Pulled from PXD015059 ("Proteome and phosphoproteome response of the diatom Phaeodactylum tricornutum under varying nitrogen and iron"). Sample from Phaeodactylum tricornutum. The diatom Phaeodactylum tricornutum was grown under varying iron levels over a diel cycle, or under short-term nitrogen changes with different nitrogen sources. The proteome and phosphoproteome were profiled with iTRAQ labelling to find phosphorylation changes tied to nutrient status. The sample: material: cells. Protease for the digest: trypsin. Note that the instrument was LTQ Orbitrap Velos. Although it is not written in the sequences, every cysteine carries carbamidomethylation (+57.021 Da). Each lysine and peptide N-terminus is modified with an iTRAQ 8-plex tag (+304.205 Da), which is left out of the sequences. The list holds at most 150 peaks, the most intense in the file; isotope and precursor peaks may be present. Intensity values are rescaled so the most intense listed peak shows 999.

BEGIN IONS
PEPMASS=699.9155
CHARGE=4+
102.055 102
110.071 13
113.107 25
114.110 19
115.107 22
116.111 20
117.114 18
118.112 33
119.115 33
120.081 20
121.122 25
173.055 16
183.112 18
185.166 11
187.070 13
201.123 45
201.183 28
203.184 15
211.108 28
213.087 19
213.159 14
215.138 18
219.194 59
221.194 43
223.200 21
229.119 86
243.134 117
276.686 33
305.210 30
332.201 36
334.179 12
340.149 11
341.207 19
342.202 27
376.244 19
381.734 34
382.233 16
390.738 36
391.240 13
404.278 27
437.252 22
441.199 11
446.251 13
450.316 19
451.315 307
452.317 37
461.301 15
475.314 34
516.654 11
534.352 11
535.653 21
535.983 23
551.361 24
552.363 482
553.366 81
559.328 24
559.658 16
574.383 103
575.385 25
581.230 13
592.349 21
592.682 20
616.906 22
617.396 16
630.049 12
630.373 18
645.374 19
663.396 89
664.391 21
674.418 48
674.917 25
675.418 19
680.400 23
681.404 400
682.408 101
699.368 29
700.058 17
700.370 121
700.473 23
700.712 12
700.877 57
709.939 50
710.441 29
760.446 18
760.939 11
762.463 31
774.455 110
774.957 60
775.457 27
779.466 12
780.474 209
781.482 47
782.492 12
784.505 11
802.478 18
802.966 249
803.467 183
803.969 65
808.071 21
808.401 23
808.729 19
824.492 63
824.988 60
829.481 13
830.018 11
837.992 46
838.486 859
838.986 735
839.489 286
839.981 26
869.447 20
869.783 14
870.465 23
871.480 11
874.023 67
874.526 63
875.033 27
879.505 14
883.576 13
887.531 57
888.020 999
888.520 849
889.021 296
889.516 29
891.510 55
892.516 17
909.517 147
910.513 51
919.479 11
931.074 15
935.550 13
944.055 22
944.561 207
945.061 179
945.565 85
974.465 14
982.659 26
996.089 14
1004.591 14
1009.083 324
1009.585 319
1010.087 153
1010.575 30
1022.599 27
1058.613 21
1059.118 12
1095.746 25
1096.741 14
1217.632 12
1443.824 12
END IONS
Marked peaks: 102.055 imm E, 110.071 imm H, 113.107 reporter, 114.110 reporter, 115.107 reporter, 116.111 reporter, 117.114 reporter, 118.112 reporter, 119.115 reporter, 121.122 reporter, 185.166 internal IV-CO, 187.070 internal DA, 201.123 internal EV-CO, 211.108 internal EV-H2O, 213.159 internal IV, 215.138 internal IE-CO, 229.119 internal EV, 243.134 internal IE, 276.686 y2^2+, 305.210 whole tag, 332.201 y3-H2O^2+, 341.207 y3^2+, 342.202 internal VIE, 381.734 y4-H2O^2+, 382.233 y4-H2O^2+ 13C, 390.738 y4^2+, 391.240 y4^2+ 13C, 404.278 b1, 446.251 y5-H2O^2+, 451.315 y1, 452.317 y1 13C, 461.301 b2, 534.352 y2-H2O, 552.363 y2, 553.366 y2 13C, 574.383 b3, 575.385 b3 13C, 616.906 b9^2+, 663.396 y3-H2O, 674.418 b10^2+, 674.917 b10^2+ 13C, 675.418 b10^2+ 13C2, 681.404 y3, 682.408 y3 13C, 709.939 b11^2+, 710.441 b11^2+ 13C, 762.463 y4-H2O, 774.455 b12^2+, 774.957 b12^2+ 13C, 775.457 b12^2+ 13C2, 780.474 y4, 781.482 y4 13C, 782.492 y4 13C2, 802.966 b13^2+, 803.467 b13^2+ 13C, 803.969 b13^2+ 13C2, 829.481 b14-H2O^2+, 838.486 b14^2+, 838.986 b14^2+ 13C, 839.489 b14^2+ 13C2, 888.020 b15^2+, 888.520 b15^2+ 13C, 889.021 b15^2+ 13C2, 889.516 b15^2+ 13C3, 891.510 y5-H2O, 892.516 y5-H2O 13C, 909.517 y5, 910.513 y5 13C, 935.550 b16-H2O^2+, 944.561 b16^2+, 945.061 b16^2+ 13C, 945.565 b16^2+ 13C2, 982.659 b7, 1004.591 y6-H2O, 1009.083 b17^2+, 1009.585 b17^2+ 13C, 1010.087 b17^2+ 13C2, 1022.599 y6, 1058.613 b18^2+, 1059.118 b18^2+ 13C, 1095.746 b8, 1096.741 b8 13C
Candidate: VGIPIVVLHDAEGAVIEVETK
Certainty: confident
PTMs: only the fixed ones | Molecular formula: C113[13C]14H214N30[15N]2O37 | Mass error: +2.5 ppm | Intensity explained: 85% | Cleavages seen: 17 of 20 | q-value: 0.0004 | Species: Phaeodactylum tricornutum | Observed mass: 2795.633 Da | Order taken from the database: P4-V7